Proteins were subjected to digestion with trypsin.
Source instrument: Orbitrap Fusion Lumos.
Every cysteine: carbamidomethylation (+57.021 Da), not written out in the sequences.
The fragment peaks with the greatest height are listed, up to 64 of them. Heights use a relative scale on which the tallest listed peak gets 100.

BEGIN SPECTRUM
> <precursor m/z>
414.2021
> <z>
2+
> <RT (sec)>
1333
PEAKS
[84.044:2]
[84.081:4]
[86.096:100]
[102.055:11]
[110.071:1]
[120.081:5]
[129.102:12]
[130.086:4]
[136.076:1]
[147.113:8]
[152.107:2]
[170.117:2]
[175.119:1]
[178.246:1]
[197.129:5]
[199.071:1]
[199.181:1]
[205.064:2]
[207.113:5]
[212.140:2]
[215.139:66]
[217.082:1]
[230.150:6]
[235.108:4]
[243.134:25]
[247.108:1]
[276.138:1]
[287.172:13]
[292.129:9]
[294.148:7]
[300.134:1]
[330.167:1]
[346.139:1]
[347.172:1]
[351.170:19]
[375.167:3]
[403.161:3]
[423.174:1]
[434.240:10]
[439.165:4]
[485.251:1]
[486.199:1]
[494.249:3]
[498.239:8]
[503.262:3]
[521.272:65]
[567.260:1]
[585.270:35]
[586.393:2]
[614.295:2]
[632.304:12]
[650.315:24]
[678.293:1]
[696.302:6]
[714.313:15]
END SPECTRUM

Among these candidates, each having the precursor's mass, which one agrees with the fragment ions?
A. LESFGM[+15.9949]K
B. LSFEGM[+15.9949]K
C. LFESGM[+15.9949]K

Candidate A: LESFGM[+15.9949]K. Match counts for b and y ions: 8 for A, 4 for B and 4 for C.

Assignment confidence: almost certain
Peak identities: 147.113 [y1], 294.148 [y2], 351.170 [y3], 498.239 [y4], 585.270 [y5], 714.313 [y6], 243.134 [b2], 330.167 [b3], 129.102 [y1-H2O], 130.086 [y1-NH3], 230.150 [y2-CH4SO], 276.138 [y2-H2O], 287.172 [y3-CH4SO], 434.240 [y4-CH4SO], 521.272 [y5-CH4SO], 567.260 [y5-H2O], 650.315 [y6-CH4SO], 696.302 [y6-H2O], 215.139 [a2], 199.071 [internal ES-H2O], 205.064 [internal GM[+15.9949]], 207.113 [internal SF-CO], 217.082 [internal ES], 235.108 [internal SF], 292.129 [internal SFG], 439.165 [internal SFGM[+15.9949]], 84.044 [Imm-E-H2O], 84.081 [Imm-K-NH3], 86.096 [Imm-L/I], 102.055 [Imm-E], 120.081 [Imm-F]